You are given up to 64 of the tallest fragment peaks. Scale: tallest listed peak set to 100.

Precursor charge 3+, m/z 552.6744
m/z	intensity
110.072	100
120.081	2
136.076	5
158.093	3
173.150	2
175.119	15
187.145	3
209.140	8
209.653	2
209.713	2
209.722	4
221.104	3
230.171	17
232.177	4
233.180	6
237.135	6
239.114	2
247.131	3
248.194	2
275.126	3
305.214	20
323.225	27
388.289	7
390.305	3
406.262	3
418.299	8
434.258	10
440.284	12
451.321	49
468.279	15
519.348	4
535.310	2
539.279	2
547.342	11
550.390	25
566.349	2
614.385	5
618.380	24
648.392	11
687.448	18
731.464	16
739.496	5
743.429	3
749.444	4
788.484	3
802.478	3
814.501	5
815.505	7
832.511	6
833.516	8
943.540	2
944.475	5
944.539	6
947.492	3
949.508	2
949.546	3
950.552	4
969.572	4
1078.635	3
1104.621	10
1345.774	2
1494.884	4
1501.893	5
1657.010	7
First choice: [+304.2071]-EIAITHHVK[+304.2071] (prob. 99%)
Modifications: a TMTpro tag on the N-terminus and a TMTpro tag on K9 | Precursor error: -0.1 ppm | Bond coverage: 8 of 8 | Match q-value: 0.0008 | Protein: Ribosomal protein S6 kinase alpha-3 (RPS6KA3, P51812) | Residues: 49-57 | Organism: Homo sapiens | Observed mass: 1655.001 Da
Labelled peaks:
110.072	100	immonium H
120.081	2	unassigned
136.076	5	unassigned
158.093	3	unassigned
173.150	2	unassigned
175.119	15	unassigned
187.145	3	unassigned
209.140	8	internal HV-CO
209.653	2	unassigned
209.713	2	unassigned
209.722	4	unassigned
221.104	3	internal TH-H2O
230.171	17	unassigned
232.177	4	unassigned
233.180	6	unassigned
237.135	6	internal HV
239.114	2	internal TH
247.131	3	internal HH-CO
248.194	2	unassigned
275.126	3	internal HH
305.214	20	whole tag
323.225	27	unassigned
388.289	7	unassigned
390.305	3	unassigned
406.262	3	a1
418.299	8	unassigned
434.258	10	b1
440.284	12	unassigned
451.321	49	y1
468.279	15	unassigned
519.348	4	a2
535.310	2	unassigned
539.279	2	unassigned
547.342	11	b2
550.390	25	y2
566.349	2	unassigned
614.385	5	unassigned
618.380	24	b3
648.392	11	unassigned
687.448	18	y3
731.464	16	b4
739.496	5	unassigned
743.429	3	unassigned
749.444	4	unassigned
788.484	3	unassigned
802.478	3	unassigned
814.501	5	b5-H2O
815.505	7	unassigned
832.511	6	b5
833.516	8	unassigned
943.540	2	unassigned
944.475	5	unassigned
944.539	6	unassigned
947.492	3	unassigned
949.508	2	unassigned
949.546	3	unassigned
950.552	4	unassigned
969.572	4	b6
1078.635	3	unassigned
1104.621	10	unassigned
1345.774	2	unassigned
1494.884	4	unassigned
1501.893	5	unassigned
1657.010	7	unassigned

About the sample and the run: The biological material was derived from Homo sapiens. The protease here was trypsin. The data come from Q Exactive HF-X. Charge deconvolution was applied to those fragments whose charge was readable.